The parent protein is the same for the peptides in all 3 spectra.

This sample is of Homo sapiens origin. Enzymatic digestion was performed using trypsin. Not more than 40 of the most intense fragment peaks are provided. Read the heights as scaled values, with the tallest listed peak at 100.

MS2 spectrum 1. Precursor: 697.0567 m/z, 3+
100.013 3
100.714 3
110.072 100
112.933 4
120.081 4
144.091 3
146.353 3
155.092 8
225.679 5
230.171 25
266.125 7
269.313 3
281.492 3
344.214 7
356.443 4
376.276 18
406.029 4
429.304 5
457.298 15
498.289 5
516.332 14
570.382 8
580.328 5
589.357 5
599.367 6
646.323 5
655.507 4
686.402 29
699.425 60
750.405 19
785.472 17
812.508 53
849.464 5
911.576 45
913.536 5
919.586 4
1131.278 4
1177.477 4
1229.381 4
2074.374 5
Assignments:
| m/z | ion |
|---|---|
| 376.276 | y1 +K(+229.16) |
| 580.328 | y3 +GM(+15.99) |
| 344.214 | b1 +(+229.16)-N |
| 457.298 | b2 +I |
| 570.382 | b3 +I |
| 699.425 | b4 +E |
| 812.508 | b5 +L |
| 911.576 | b6 +V |
| 516.332 | y3-CH4SO |
| 750.405 | y5-CH4SO |
| 429.304 | a2 |
| 266.125 | int. HQ |
| 110.072 | immonium H |
| 230.171 | whole tag |
Proposed sequence: (+229.16)-NIIELVHQVSM(+15.99)GM(+15.99)K(+229.16), very strong, 99%

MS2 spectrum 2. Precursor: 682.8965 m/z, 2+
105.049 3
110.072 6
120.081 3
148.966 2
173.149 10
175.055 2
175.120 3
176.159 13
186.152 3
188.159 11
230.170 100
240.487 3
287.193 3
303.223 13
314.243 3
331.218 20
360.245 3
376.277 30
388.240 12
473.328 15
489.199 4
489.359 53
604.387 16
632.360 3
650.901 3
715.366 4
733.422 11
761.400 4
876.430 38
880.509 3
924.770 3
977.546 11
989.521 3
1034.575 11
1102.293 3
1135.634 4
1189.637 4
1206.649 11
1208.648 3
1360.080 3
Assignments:
| m/z | ion |
|---|---|
| 376.277 | y1 +K(+229.16) |
| 489.359 | y2 +L |
| 604.387 | y3 +D |
| 733.422 | y4 +E |
| 880.509 | y5 +F |
| 977.546 | y6 +P |
| 1034.575 | y7 +G |
| 331.218 | b1 +(+229.16)-T |
| 388.240 | b2 +G |
| 632.360 | b4 +PF |
| 761.400 | b5 +E |
| 876.430 | b6 +D |
| 989.521 | b7 +L |
| 303.223 | a1 |
| 360.245 | a2 |
| 489.199 | int. PFED |
| 120.081 | immonium F |
| 230.170 | whole tag |
Proposed sequence: (+229.16)-TGPFEDLK(+229.16), very strong, 99%

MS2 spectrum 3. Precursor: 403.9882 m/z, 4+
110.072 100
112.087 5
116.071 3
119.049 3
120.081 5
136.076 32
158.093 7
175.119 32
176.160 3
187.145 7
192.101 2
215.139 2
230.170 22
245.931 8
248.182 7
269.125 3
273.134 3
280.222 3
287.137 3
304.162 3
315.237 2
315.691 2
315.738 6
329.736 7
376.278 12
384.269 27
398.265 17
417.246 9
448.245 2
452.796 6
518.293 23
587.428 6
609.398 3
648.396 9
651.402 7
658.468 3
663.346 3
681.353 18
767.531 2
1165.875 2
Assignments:
| m/z | ion |
|---|---|
| 175.119 | y1 +R |
| 304.162 | y2 +E |
| 417.246 | y3 +I |
| 518.293 | y4 +T |
| 681.353 | y5 +Y |
| 587.428 | b1 +(+229.16)-K(+229.16) |
| 658.468 | b2 +A |
| 329.736 | b2++ |
| 398.265 | b3++ +H |
| 158.093 | y1-NH3 |
| 287.137 | y2-NH3 |
| 663.346 | y5-H2O |
| 767.531 | a3 |
| 187.145 | int. TI-CO |
| 215.139 | int. TI |
| 110.072 | immonium H |
| 112.087 | immonium R-NH3 |
| 136.076 | immonium Y |
| 230.170 | whole tag |
Proposed sequence: (+229.16)-K(+229.16)AHHYTIER, very strong, 99%

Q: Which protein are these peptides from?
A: Tyrosine-protein kinase SYK (SYK, P43405).

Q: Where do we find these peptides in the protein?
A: KAHHYTIER (60-68), TGPFEDLK (117-124), NIIELVHQVSMGMK (470-483).

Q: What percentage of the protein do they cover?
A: They account for 31 of the protein's 635 residues (5%).